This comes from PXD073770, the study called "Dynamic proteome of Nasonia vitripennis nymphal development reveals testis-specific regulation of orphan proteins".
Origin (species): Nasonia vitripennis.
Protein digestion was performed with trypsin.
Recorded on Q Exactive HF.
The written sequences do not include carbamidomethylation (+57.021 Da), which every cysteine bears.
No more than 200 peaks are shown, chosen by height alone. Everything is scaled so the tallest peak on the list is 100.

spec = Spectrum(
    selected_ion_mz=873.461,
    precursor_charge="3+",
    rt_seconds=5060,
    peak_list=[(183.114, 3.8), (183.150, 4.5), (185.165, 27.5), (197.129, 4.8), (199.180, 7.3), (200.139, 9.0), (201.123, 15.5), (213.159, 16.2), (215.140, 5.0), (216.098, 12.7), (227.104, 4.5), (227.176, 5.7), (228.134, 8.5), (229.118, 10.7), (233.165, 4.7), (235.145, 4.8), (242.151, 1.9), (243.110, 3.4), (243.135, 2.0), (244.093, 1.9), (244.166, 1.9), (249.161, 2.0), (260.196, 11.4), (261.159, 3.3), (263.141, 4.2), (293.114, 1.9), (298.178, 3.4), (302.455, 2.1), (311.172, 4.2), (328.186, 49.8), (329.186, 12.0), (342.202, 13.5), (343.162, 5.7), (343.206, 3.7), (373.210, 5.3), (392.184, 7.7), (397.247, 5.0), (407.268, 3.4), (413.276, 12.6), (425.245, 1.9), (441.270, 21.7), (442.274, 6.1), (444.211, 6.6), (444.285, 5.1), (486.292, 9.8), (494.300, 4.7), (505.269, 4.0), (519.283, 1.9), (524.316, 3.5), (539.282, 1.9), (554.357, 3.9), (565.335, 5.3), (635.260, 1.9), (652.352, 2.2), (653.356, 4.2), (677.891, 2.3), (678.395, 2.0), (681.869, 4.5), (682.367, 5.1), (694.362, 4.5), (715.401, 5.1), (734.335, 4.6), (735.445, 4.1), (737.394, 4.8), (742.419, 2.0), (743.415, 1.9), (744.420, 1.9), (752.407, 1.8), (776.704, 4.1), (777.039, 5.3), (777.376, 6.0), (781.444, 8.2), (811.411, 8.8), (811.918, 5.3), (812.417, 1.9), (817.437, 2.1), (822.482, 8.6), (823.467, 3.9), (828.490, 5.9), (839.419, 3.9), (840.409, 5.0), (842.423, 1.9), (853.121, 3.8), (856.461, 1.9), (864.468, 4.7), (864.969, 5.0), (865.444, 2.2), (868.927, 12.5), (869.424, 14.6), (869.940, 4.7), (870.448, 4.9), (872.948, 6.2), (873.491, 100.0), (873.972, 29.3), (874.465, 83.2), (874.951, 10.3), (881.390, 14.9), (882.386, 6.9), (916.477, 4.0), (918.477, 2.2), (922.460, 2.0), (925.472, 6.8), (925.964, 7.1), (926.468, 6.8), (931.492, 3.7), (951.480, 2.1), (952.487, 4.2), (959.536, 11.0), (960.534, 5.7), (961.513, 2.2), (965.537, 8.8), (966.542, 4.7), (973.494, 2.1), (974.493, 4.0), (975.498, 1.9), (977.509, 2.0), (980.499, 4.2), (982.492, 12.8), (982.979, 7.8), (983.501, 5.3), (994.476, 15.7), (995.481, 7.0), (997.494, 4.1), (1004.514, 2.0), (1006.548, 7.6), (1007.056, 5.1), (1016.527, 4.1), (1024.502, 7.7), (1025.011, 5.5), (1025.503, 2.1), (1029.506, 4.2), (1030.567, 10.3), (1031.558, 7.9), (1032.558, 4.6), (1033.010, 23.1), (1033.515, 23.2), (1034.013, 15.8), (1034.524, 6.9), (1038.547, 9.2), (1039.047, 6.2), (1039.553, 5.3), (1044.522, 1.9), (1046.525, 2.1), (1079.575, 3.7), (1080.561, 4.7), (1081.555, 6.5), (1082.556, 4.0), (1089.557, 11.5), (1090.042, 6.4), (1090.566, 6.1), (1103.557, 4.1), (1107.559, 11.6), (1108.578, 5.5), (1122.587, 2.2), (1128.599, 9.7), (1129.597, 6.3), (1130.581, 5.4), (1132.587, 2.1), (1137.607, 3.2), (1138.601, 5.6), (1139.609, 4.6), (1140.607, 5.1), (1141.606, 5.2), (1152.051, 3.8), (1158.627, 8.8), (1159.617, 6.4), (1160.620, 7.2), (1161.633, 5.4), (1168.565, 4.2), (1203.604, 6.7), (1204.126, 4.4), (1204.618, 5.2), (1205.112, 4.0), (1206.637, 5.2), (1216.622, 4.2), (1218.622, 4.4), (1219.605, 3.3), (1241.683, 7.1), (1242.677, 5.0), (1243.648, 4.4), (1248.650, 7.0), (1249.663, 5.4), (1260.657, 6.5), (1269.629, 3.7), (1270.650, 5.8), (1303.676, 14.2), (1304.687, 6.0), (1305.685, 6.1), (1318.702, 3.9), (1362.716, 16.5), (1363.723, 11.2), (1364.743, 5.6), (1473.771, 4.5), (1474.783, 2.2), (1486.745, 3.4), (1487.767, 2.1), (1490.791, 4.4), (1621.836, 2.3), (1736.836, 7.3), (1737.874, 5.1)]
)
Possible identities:
- VIDLITNIDMQGFQAHSGLASFIK (confidence 99%)
Molecular formula: C118H188N30O35S
Precursor neutral mass: 2617.361 Da
Peak assignments:
185.165 a2
197.129 int(IT-18)
199.180 int(LI-28)
200.139 int(NI-28)
201.123 int(ID-28)
213.159 b2
215.140 int(IT)
216.098 int(TN)
227.176 int(LI)
228.134 int(NI)
229.118 int(ID)
233.165 int(FI-28)
242.151 int(GLA)
260.196 y2
261.159 int(FI)
328.186 b3
329.186 b3 isotope
342.202 int(IDL)
343.162 int(NID)
343.206 int(IDL) isotope
407.268 y3
413.276 a4
441.270 b4
442.274 b4 isotope
444.211 int(TNID)
494.300 y4
554.357 b5
565.335 y5
653.356 y12(2+)
681.869 y13(2+)
682.367 y13(2+) isotope
735.445 y7
752.407 b7-17
811.411 y15(2+)
811.918 y15(2+) isotope
812.417 y15(2+) 2nd isotope
822.482 y8
868.927 y16(2+)
869.424 y16(2+) isotope
916.477 y17-18(2+)
925.472 y17(2+)
959.536 y9
960.534 y9 isotope
973.494 y18-18(2+)
982.492 y18(2+)
1024.502 y19-17(2+)
1025.011 y19-17(2+) isotope
1030.567 y10
1033.010 y19(2+)
1033.515 y19(2+) isotope
1034.013 y19(2+) 2nd isotope
1034.524 y19(2+) 3rd isotope
1080.561 y20-18(2+)
1089.557 y20(2+)
1128.599 b10
1129.597 b10 isotope
1137.607 y21-17(2+)
1140.607 y11-18
1141.606 y11-17
1158.627 y11
1203.604 y22(2+)
1305.685 y12
1362.716 y13
1363.723 y13 isotope
1473.771 y14-17
1474.783 y14-17 isotope
1490.791 y14
1621.836 y15
1736.836 y16